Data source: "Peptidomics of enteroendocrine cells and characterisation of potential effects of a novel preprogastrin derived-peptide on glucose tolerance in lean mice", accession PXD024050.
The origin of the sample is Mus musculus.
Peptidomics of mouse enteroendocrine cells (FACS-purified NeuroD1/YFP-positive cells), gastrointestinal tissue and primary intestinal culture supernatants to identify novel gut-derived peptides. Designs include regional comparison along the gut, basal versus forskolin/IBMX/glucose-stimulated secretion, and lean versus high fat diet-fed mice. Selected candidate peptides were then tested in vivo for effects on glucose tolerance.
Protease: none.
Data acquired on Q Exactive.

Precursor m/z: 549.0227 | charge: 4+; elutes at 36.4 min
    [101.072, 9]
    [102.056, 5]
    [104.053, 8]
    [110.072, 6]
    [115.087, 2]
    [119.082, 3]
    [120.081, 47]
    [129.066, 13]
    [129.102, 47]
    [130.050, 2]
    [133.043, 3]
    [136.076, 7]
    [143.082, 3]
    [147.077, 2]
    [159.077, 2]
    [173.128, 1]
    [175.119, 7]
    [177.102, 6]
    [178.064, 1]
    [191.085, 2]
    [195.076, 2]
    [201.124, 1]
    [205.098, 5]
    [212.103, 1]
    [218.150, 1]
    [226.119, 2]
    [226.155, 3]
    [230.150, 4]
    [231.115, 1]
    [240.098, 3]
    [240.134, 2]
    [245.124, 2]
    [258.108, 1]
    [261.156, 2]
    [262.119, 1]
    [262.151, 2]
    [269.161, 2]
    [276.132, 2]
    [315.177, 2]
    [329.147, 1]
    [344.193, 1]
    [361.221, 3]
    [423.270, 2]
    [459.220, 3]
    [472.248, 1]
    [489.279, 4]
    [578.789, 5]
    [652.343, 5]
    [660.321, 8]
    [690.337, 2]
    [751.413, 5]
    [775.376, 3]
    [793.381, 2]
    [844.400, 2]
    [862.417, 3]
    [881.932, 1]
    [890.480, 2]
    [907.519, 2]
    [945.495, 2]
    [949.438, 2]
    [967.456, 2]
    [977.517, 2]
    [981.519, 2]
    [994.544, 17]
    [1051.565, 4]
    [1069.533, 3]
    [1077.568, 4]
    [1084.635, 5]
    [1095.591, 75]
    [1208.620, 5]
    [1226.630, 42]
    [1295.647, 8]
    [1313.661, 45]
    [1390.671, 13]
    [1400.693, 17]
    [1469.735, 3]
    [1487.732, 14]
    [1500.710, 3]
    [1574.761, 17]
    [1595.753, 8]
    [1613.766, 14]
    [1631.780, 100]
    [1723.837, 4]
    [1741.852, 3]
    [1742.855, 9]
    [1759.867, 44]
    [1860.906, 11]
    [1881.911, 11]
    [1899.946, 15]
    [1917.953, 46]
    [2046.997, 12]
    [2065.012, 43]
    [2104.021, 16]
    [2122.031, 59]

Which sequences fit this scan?
AGFGTKGSSSSMTSRVYQVSR - high

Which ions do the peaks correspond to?
  101.072 a2
  104.053 imm(M)
  120.081 imm(F)
  129.066 b2
  136.076 imm(Y)
  159.077 internal GT
  175.119 y1
  177.102 internal GF-CO
  205.098 internal GF
  230.150 internal TK
  245.124 y2-NH3
  262.119 internal GFG
  262.151 y2
  276.132 b3
  344.193 y3-NH3
  361.221 y3
  472.248 y4-NH3
  489.279 y4
  652.343 y5
  751.413 y6
  775.376 b9-H2O
  793.381 b9
  844.400 b17-NH3 2+
  862.417 b10-H2O
  890.480 y7-NH3
  907.519 y7
  949.438 b11-H2O
  967.456 b11
  977.517 y8-NH3
  994.544 y8
  1077.568 y9-H2O
  1095.591 y9
  1208.620 y10-H2O
  1226.630 y10
  1295.647 y11-H2O
  1313.661 y11
  1400.693 y12
  1469.735 y13-H2O
  1487.732 y13
  1574.761 y14
  1613.766 y15-H2O
  1631.780 y15
  1741.852 y16-H2O
  1742.855 y16-NH3
  1759.867 y16
  1860.906 y17
  1899.946 y18-H2O
  1917.953 y18
  2046.997 y19-H2O
  2065.012 y19
  2104.021 y20-H2O
  2122.031 y20

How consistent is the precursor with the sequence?
The m/z should be 549.0234 in theory, so the error is -1.2 ppm.